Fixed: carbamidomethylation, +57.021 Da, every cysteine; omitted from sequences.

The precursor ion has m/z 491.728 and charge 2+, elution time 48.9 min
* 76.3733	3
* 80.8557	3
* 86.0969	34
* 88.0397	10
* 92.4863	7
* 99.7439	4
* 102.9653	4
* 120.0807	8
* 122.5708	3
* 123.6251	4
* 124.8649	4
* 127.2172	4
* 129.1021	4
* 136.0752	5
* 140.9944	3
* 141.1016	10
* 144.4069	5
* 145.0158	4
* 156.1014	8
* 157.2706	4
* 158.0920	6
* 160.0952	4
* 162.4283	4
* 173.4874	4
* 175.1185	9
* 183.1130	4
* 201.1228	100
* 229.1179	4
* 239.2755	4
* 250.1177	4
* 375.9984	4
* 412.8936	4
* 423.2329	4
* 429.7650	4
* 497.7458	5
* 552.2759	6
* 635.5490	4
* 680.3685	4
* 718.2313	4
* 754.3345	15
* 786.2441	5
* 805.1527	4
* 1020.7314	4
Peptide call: DISDETFR
Match confidence: probable
Mods: none
Molecular formula: C41H63N11O17
Theoretical neutral mass: 981.4403 Da
Cleavages seen: 4 of 7
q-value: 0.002
Source protein: Formimidoyltransferase-cyclodeaminase (FTCD, A0A671YZ77)
Position in protein: 503-510
Species: Sparus aurata
Neutral mass: 981.441 Da
Fragment matches: 175.1185 = y1, 423.2329 = y3, 552.2759 = y4, 754.3345 = y6, 229.1179 = b2, 158.0920 = y1-NH3, 88.0397 = a1, 201.1228 = a2, 86.0969 = imm(L/I), 120.0807 = imm(F)

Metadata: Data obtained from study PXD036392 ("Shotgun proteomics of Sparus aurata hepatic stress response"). Sample origin: Sparus aurata. The sample: material: liver; trial: overcrowding; time: 54 days. Proteolysis: trypsin. The instrument used was Q Exactive.